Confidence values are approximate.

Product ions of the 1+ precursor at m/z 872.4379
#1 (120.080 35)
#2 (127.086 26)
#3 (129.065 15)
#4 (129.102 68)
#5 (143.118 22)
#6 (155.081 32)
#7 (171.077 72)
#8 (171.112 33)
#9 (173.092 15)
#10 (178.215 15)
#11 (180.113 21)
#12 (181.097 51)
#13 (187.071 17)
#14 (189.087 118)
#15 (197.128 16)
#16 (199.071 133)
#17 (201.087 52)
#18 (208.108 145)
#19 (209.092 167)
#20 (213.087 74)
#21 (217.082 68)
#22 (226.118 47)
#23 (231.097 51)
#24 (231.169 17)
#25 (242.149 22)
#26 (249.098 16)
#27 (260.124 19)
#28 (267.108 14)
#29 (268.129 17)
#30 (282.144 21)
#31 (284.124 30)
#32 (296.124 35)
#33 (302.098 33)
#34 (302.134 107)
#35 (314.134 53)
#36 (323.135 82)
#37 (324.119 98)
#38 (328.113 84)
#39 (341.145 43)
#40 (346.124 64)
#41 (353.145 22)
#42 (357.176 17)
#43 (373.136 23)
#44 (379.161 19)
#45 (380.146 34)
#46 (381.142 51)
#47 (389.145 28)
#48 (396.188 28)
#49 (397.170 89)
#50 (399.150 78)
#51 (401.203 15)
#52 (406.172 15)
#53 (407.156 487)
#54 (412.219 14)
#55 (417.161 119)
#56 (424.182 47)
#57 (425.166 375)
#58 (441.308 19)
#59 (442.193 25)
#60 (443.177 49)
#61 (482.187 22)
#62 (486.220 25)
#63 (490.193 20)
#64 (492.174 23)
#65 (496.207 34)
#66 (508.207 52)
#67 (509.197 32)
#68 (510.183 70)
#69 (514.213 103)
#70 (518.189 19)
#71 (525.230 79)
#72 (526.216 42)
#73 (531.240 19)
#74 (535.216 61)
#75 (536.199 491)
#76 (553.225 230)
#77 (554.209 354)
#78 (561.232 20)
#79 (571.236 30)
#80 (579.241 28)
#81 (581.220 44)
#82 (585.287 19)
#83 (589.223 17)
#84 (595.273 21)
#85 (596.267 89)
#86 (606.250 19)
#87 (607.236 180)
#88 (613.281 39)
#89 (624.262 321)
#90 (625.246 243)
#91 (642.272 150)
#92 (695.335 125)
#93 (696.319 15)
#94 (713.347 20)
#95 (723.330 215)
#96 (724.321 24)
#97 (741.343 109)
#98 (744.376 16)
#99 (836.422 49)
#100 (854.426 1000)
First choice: QPDTEAVL, 99%
Error: +2.2 ppm | Cleavages seen: 7 of 7 | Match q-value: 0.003 | Precursor neutral mass: 871.431 Da | Stretches of unproven order: none
Assignments: precursor-H2O 854.426 | b4-NH3 425.166 | b5-NH3 554.209 | b6-H2O 624.262 | b6-NH3 625.246 | b5-H2O 553.225 | b7-H2O 723.330 | b6 642.272 | internal DT-H2O 199.071 | internal DTEA 417.161 | internal DT-CO 189.087 | b7 741.343 | internal TEA 302.134 | internal PDTEA 514.213 | internal DTE-H2O 328.113 | internal PD 213.087 | internal DT 217.082 | internal DTE 346.124 | internal PDT 314.134 | internal EA 201.087 | internal TE 231.097 | internal PDTE 443.177 | b4-H2O 424.182 | b2 226.118 | b3 341.145 | internal PDTEAV 613.281 | internal PDT-H2O 296.124 | internal AV 171.112 | internal TEA-H2O 284.124 | b5 571.236 | b4 442.193 | b7-NH3 724.321 | internal AV-CO 143.118 | a7 713.347 | y2 231.169 | y7 744.376 | internal TEAV 401.203 | internal EA-CO 173.092

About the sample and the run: The origin of the sample is Homo sapiens. The sample: extract: HLA-I bound peptides (immunoprecipitation). Enzyme field: none; sample not digested. Instrument: Orbitrap Fusion Lumos, HCD.